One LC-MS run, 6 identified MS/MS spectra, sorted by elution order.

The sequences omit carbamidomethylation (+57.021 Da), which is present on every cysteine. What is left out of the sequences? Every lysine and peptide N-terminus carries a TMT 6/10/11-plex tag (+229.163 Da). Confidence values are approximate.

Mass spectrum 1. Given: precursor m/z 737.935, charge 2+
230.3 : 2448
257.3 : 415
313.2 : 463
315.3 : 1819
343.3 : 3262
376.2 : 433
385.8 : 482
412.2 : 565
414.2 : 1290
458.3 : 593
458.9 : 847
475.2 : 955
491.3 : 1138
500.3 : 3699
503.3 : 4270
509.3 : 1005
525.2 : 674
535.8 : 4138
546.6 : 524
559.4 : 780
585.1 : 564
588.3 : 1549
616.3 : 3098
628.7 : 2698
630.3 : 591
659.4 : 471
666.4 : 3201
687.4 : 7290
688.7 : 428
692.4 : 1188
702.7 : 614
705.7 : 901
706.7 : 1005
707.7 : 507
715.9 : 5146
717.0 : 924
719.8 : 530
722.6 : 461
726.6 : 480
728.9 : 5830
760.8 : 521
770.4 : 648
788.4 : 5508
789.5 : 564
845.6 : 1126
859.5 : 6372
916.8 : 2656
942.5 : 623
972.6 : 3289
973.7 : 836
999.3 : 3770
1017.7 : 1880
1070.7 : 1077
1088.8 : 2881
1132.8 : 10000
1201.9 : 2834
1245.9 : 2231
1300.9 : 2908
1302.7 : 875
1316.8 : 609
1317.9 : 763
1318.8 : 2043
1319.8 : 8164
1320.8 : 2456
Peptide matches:
* LCLATGATALVR, probability 99%
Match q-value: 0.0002
Species: Paratrimastix pyriformis
Peak identities:
230.3 : 2448 [?]
257.3 : 415 [y2-NH3+]
313.2 : 463 [?]
315.3 : 1819 [a1+]
343.3 : 3262 [b1+]
376.2 : 433 [?]
385.8 : 482 [y8-H2O++]
412.2 : 565 [?]
414.2 : 1290 [?]
458.3 : 593 [y4+]
458.9 : 847 [?]
475.2 : 955 [a2+]
491.3 : 1138 [?]
500.3 : 3699 [?]
503.3 : 4270 [b2+]
509.3 : 1005 [?]
525.2 : 674 [?]
535.8 : 4138 [?]
546.6 : 524 [?]
559.4 : 780 [y5+]
585.1 : 564 [?]
588.3 : 1549 [a3+]
616.3 : 3098 [b3+]
628.7 : 2698 [?]
630.3 : 591 [y6+]
659.4 : 471 [a4+]
666.4 : 3201 [?]
687.4 : 7290 [y7+ or b4+]
688.7 : 428 [?]
692.4 : 1188 [?]
702.7 : 614 [?]
705.7 : 901 [?]
706.7 : 1005 [?]
707.7 : 507 [?]
715.9 : 5146 [?]
717.0 : 924 [?]
719.8 : 530 [?]
722.6 : 461 [?]
726.6 : 480 [?]
728.9 : 5830 [parent-H2O++]
760.8 : 521 [?]
770.4 : 648 [?]
788.4 : 5508 [y8+ or b5+]
789.5 : 564 [?]
845.6 : 1126 [b6+]
859.5 : 6372 [y9+]
916.8 : 2656 [?]
942.5 : 623 [?]
972.6 : 3289 [y10+]
973.7 : 836 [y10+ M+1]
999.3 : 3770 [?]
1017.7 : 1880 [b8+]
1070.7 : 1077 [b9-H2O+]
1088.8 : 2881 [b9+]
1132.8 : 10000 [y11+]
1201.9 : 2834 [b10+]
1245.9 : 2231 [?]
1300.9 : 2908 [b11+]
1302.7 : 875 [?]
1316.8 : 609 [?]
1317.9 : 763 [?]
1318.8 : 2043 [?]
1319.8 : 8164 [?]
1320.8 : 2456 [?]

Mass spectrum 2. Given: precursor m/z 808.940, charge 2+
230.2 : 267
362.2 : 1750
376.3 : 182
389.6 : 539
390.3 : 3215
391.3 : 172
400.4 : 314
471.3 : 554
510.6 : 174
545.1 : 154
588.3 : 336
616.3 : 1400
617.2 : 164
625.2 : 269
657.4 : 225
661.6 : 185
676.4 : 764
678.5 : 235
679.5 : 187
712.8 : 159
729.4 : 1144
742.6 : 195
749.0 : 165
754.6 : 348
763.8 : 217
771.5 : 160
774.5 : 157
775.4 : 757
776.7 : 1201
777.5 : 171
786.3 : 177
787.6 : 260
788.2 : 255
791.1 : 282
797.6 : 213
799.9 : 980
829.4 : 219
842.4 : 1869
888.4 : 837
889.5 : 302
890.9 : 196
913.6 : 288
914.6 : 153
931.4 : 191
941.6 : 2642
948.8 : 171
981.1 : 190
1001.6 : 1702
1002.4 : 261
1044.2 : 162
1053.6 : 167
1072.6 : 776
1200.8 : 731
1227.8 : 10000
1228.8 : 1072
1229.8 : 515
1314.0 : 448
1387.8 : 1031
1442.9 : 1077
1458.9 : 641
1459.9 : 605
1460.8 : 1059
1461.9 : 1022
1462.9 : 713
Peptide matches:
* CPELLVMQIER, probability 99%
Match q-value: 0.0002
Species: Paratrimastix pyriformis
Peak identities:
230.2 : 267 [?]
362.2 : 1750 [a1+]
376.3 : 182 [?]
389.6 : 539 [?]
390.3 : 3215 [b1+]
391.3 : 172 [b1+ M+1]
400.4 : 314 [y3-NH3+]
471.3 : 554 [?]
510.6 : 174 [?]
545.1 : 154 [?]
588.3 : 336 [a3+]
616.3 : 1400 [b3+]
617.2 : 164 [b3+ M+1]
625.2 : 269 [?]
657.4 : 225 [?]
661.6 : 185 [?]
676.4 : 764 [y5+]
678.5 : 235 [?]
679.5 : 187 [?]
712.8 : 159 [?]
729.4 : 1144 [b4+]
742.6 : 195 [?]
749.0 : 165 [?]
754.6 : 348 [?]
763.8 : 217 [?]
771.5 : 160 [?]
774.5 : 157 [?]
775.4 : 757 [y6+]
776.7 : 1201 [?]
777.5 : 171 [?]
786.3 : 177 [?]
787.6 : 260 [?]
788.2 : 255 [?]
791.1 : 282 [?]
797.6 : 213 [?]
799.9 : 980 [parent-H2O++]
829.4 : 219 [?]
842.4 : 1869 [b5+]
888.4 : 837 [y7+]
889.5 : 302 [y7+ M+1]
890.9 : 196 [?]
913.6 : 288 [a6+]
914.6 : 153 [?]
931.4 : 191 [?]
941.6 : 2642 [b6+]
948.8 : 171 [?]
981.1 : 190 [?]
1001.6 : 1702 [y8+]
1002.4 : 261 [y8+ M+1]
1044.2 : 162 [?]
1053.6 : 167 [?]
1072.6 : 776 [b7+]
1200.8 : 731 [b8+]
1227.8 : 10000 [y10+]
1228.8 : 1072 [y10+ M+1]
1229.8 : 515 [?]
1314.0 : 448 [?]
1387.8 : 1031 [?]
1442.9 : 1077 [b10+]
1458.9 : 641 [?]
1459.9 : 605 [?]
1460.8 : 1059 [?]
1461.9 : 1022 [?]
1462.9 : 713 [?]

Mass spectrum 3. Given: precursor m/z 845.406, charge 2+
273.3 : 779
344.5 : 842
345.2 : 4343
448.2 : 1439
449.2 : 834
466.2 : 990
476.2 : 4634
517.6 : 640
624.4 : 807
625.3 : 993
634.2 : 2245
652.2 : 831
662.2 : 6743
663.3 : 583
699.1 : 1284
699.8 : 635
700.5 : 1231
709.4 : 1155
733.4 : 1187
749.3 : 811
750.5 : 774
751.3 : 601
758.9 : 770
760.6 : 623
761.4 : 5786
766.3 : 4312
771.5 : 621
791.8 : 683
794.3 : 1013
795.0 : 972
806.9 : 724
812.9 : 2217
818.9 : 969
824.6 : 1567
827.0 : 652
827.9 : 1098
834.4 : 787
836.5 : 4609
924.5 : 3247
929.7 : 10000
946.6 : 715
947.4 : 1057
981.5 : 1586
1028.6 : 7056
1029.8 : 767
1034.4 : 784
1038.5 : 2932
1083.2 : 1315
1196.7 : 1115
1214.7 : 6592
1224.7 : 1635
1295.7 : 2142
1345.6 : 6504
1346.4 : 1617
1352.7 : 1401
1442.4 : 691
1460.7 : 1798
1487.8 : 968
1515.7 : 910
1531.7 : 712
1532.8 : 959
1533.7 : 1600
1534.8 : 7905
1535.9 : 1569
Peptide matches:
* DMWVYGGWAGYR, probability 99%
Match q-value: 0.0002
Species: Paratrimastix pyriformis
Peak identities:
273.3 : 779 [?]
344.5 : 842 [?]
345.2 : 4343 [b1+]
448.2 : 1439 [a2+ or y4-H2O+]
449.2 : 834 [?]
466.2 : 990 [y4+]
476.2 : 4634 [b2+]
517.6 : 640 [?]
624.4 : 807 [?]
625.3 : 993 [?]
634.2 : 2245 [a3+ or y5-H2O+]
652.2 : 831 [y5+]
662.2 : 6743 [b3+]
663.3 : 583 [b3+ M+1]
699.1 : 1284 [?]
699.8 : 635 [?]
700.5 : 1231 [?]
709.4 : 1155 [y6+]
733.4 : 1187 [a4+]
749.3 : 811 [y7-NH3+]
750.5 : 774 [?]
751.3 : 601 [?]
758.9 : 770 [?]
760.6 : 623 [?]
761.4 : 5786 [b4+]
766.3 : 4312 [y7+]
771.5 : 621 [?]
791.8 : 683 [?]
794.3 : 1013 [?]
795.0 : 972 [?]
806.9 : 724 [?]
812.9 : 2217 [?]
818.9 : 969 [?]
824.6 : 1567 [?]
827.0 : 652 [?]
827.9 : 1098 [?]
834.4 : 787 [?]
836.5 : 4609 [parent-H2O++]
924.5 : 3247 [b5+]
929.7 : 10000 [y8+]
946.6 : 715 [?]
947.4 : 1057 [?]
981.5 : 1586 [b6+]
1028.6 : 7056 [y9+]
1029.8 : 767 [?]
1034.4 : 784 [?]
1038.5 : 2932 [b7+]
1083.2 : 1315 [?]
1196.7 : 1115 [a8+ or y10-H2O+]
1214.7 : 6592 [y10+]
1224.7 : 1635 [b8+]
1295.7 : 2142 [b9+]
1345.6 : 6504 [y11+]
1346.4 : 1617 [?]
1352.7 : 1401 [b10+]
1442.4 : 691 [?]
1460.7 : 1798 [?]
1487.8 : 968 [a11+]
1515.7 : 910 [b11+]
1531.7 : 712 [?]
1532.8 : 959 [?]
1533.7 : 1600 [?]
1534.8 : 7905 [?]
1535.9 : 1569 [?]

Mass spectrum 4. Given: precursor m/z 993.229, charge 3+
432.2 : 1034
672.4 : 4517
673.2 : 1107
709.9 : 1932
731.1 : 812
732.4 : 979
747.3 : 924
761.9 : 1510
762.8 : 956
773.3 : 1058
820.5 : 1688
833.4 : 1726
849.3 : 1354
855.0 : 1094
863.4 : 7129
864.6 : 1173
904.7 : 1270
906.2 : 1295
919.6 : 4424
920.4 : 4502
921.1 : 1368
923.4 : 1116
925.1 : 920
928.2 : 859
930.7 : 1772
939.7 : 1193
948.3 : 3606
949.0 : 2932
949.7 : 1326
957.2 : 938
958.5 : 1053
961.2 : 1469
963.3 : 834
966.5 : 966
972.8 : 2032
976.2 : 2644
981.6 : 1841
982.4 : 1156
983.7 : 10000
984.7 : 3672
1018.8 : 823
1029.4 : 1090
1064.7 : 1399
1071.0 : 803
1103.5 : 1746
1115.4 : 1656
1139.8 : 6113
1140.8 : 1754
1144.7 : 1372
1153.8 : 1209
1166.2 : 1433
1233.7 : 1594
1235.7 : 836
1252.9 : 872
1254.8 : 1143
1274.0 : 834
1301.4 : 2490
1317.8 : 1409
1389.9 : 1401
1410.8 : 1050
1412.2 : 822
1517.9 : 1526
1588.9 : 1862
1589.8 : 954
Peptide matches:
* SDFGLAVWQQGVAHLGVPLTPQAK, probability 99%
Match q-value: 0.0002
Species: Paratrimastix pyriformis
Peak identities:
432.2 : 1034 [b2+]
672.4 : 4517 [y4+]
673.2 : 1107 [y4+ M+1]
709.9 : 1932 [?]
731.1 : 812 [y12++]
732.4 : 979 [?]
747.3 : 924 [?]
761.9 : 1510 [?]
762.8 : 956 [?]
773.3 : 1058 [?]
820.5 : 1688 [b6+]
833.4 : 1726 [?]
849.3 : 1354 [?]
855.0 : 1094 [?]
863.4 : 7129 [b14++]
864.6 : 1173 [?]
904.7 : 1270 [?]
906.2 : 1295 [?]
919.6 : 4424 [b7+]
920.4 : 4502 [b15++]
921.1 : 1368 [?]
923.4 : 1116 [?]
925.1 : 920 [?]
928.2 : 859 [?]
930.7 : 1772 [?]
939.7 : 1193 [b16-H2O++]
948.3 : 3606 [b16++]
949.0 : 2932 [?]
949.7 : 1326 [?]
957.2 : 938 [?]
958.5 : 1053 [?]
961.2 : 1469 [?]
963.3 : 834 [?]
966.5 : 966 [?]
972.8 : 2032 [?]
976.2 : 2644 [?]
981.6 : 1841 [?]
982.4 : 1156 [?]
983.7 : 10000 [y7+]
984.7 : 3672 [y7+ M+1]
1018.8 : 823 [?]
1029.4 : 1090 [?]
1064.7 : 1399 [y8-H2O+]
1071.0 : 803 [?]
1103.5 : 1746 [b19++]
1115.4 : 1656 [y19++]
1139.8 : 6113 [y9+]
1140.8 : 1754 [y9+ M+1]
1144.7 : 1372 [b20-H2O++]
1153.8 : 1209 [b20++]
1166.2 : 1433 [?]
1233.7 : 1594 [b9+]
1235.7 : 836 [?]
1252.9 : 872 [y10+]
1254.8 : 1143 [?]
1274.0 : 834 [y22++]
1301.4 : 2490 [?]
1317.8 : 1409 [?]
1389.9 : 1401 [y11+]
1410.8 : 1050 [?]
1412.2 : 822 [?]
1517.9 : 1526 [b12+]
1588.9 : 1862 [b13+]
1589.8 : 954 [b13+ M+1]

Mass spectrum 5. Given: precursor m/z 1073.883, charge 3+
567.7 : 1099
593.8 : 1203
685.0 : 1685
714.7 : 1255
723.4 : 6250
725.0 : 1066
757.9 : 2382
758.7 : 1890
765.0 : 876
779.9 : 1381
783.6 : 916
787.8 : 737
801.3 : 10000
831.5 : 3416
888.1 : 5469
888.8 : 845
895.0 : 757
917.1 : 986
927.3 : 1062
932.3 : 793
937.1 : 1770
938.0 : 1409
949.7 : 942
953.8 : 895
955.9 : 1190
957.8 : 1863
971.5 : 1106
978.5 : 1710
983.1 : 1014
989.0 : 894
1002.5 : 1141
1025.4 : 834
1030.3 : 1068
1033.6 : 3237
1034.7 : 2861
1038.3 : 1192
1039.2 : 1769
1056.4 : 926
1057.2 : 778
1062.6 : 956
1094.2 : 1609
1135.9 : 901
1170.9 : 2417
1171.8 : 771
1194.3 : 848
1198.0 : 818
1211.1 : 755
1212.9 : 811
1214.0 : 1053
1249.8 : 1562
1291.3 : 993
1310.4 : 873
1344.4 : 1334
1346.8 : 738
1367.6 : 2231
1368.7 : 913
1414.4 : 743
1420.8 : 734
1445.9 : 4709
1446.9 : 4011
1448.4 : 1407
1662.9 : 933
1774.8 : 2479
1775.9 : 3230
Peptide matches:
* ESVECDPTGYFFLPVDTPGNYILK, probability 90%
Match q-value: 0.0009
Species: Paratrimastix pyriformis
Peak identities:
567.7 : 1099 [?]
593.8 : 1203 [?]
685.0 : 1685 [?]
714.7 : 1255 [?]
723.4 : 6250 [y11++]
725.0 : 1066 [?]
757.9 : 2382 [?]
758.7 : 1890 [?]
765.0 : 876 [?]
779.9 : 1381 [y12++]
783.6 : 916 [?]
787.8 : 737 [?]
801.3 : 10000 [?]
831.5 : 3416 [b12++]
888.1 : 5469 [b13++]
888.8 : 845 [?]
895.0 : 757 [?]
917.1 : 986 [?]
927.3 : 1062 [y14++]
932.3 : 793 [?]
937.1 : 1770 [?]
938.0 : 1409 [?]
949.7 : 942 [?]
953.8 : 895 [?]
955.9 : 1190 [?]
957.8 : 1863 [?]
971.5 : 1106 [?]
978.5 : 1710 [?]
983.1 : 1014 [?]
989.0 : 894 [?]
1002.5 : 1141 [?]
1025.4 : 834 [?]
1030.3 : 1068 [?]
1033.6 : 3237 [y7+]
1034.7 : 2861 [?]
1038.3 : 1192 [?]
1039.2 : 1769 [?]
1056.4 : 926 [?]
1057.2 : 778 [?]
1062.6 : 956 [?]
1094.2 : 1609 [b17++]
1135.9 : 901 [?]
1170.9 : 2417 [b19++]
1171.8 : 771 [?]
1194.3 : 848 [?]
1198.0 : 818 [?]
1211.1 : 755 [?]
1212.9 : 811 [?]
1214.0 : 1053 [?]
1249.8 : 1562 [y9+]
1291.3 : 993 [?]
1310.4 : 873 [?]
1344.4 : 1334 [?]
1346.8 : 738 [?]
1367.6 : 2231 [b10+]
1368.7 : 913 [b10+ M+1]
1414.4 : 743 [?]
1420.8 : 734 [?]
1445.9 : 4709 [y11+]
1446.9 : 4011 [y11+ M+1]
1448.4 : 1407 [?]
1662.9 : 933 [?]
1774.8 : 2479 [b13+]
1775.9 : 3230 [b13+ M+1]

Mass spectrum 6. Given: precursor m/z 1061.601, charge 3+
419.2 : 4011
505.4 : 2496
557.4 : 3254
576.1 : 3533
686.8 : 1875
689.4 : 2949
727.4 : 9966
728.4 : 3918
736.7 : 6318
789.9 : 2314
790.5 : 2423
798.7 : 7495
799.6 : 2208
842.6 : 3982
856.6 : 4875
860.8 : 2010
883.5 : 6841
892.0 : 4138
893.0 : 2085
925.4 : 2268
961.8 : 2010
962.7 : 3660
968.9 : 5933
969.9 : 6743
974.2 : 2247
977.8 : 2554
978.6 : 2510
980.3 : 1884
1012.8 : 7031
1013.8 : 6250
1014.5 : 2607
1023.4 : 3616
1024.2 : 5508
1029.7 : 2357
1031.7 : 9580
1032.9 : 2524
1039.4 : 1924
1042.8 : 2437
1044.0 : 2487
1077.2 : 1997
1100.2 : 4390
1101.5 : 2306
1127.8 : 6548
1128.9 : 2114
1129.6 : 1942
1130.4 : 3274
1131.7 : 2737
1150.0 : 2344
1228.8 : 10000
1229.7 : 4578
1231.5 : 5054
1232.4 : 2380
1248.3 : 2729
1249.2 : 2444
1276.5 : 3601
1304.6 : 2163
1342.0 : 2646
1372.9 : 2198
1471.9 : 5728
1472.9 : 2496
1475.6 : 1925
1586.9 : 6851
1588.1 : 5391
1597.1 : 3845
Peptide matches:
* ALQISMSAPLMVDPGTLTDPLLIAEK, probability 90%
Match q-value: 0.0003
Species: Paratrimastix pyriformis
Peak identities:
419.2 : 4011 [?]
505.4 : 2496 [y2+]
557.4 : 3254 [?]
576.1 : 3533 [?]
686.8 : 1875 [?]
689.4 : 2949 [y4+]
727.4 : 9966 [?]
728.4 : 3918 [?]
736.7 : 6318 [?]
789.9 : 2314 [?]
790.5 : 2423 [?]
798.7 : 7495 [?]
799.6 : 2208 [?]
842.6 : 3982 [b14++]
856.6 : 4875 [y14++]
860.8 : 2010 [?]
883.5 : 6841 [?]
892.0 : 4138 [?]
893.0 : 2085 [?]
925.4 : 2268 [?]
961.8 : 2010 [?]
962.7 : 3660 [?]
968.9 : 5933 [?]
969.9 : 6743 [?]
974.2 : 2247 [?]
977.8 : 2554 [?]
978.6 : 2510 [?]
980.3 : 1884 [?]
1012.8 : 7031 [y7+]
1013.8 : 6250 [?]
1014.5 : 2607 [?]
1023.4 : 3616 [?]
1024.2 : 5508 [?]
1029.7 : 2357 [?]
1031.7 : 9580 [b8+]
1032.9 : 2524 [?]
1039.4 : 1924 [?]
1042.8 : 2437 [?]
1044.0 : 2487 [?]
1077.2 : 1997 [?]
1100.2 : 4390 [?]
1101.5 : 2306 [?]
1127.8 : 6548 [y8+]
1128.9 : 2114 [y8+ M+1]
1129.6 : 1942 [?]
1130.4 : 3274 [?]
1131.7 : 2737 [?]
1150.0 : 2344 [?]
1228.8 : 10000 [y9+]
1229.7 : 4578 [y9+ M+1]
1231.5 : 5054 [?]
1232.4 : 2380 [?]
1248.3 : 2729 [?]
1249.2 : 2444 [?]
1276.5 : 3601 [?]
1304.6 : 2163 [b23++]
1342.0 : 2646 [y10+]
1372.9 : 2198 [b11+]
1471.9 : 5728 [b12+]
1472.9 : 2496 [b12+ M+1]
1475.6 : 1925 [?]
1586.9 : 6851 [b13+]
1588.1 : 5391 [b13+ M+1]
1597.1 : 3845 [y13+]

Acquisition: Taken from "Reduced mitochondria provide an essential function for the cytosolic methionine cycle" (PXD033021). Sample from Paratrimastix pyriformis. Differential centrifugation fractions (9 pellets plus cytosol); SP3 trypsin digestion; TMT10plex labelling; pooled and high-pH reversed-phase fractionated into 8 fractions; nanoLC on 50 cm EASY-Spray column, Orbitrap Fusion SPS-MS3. Sample details: material: cells; tmt channels: differential centrifugation subcellular fractions (LOPIT). Digested with trypsin. Fragmentation was carried out by CID, with Orbitrap Fusion as the instrument. Expect fragment mass errors of up to 0.5 m/z.